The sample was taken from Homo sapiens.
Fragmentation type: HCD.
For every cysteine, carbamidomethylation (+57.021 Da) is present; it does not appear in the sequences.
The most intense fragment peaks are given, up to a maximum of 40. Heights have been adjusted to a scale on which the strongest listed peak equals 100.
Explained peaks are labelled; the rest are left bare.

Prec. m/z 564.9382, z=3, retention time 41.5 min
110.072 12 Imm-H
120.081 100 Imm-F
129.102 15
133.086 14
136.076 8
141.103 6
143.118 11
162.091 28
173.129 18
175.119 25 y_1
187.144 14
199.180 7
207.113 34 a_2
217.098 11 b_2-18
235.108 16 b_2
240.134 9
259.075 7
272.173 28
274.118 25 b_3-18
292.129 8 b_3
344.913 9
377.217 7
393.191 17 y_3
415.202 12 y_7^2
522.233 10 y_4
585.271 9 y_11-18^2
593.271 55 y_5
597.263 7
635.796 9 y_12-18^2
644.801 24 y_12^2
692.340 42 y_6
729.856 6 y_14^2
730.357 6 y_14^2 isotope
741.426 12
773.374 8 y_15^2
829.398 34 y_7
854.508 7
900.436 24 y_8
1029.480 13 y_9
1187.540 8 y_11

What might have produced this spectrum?
FSGLTGTEAHVAESMR (very high, 99%)

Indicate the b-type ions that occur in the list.
b2 and b3.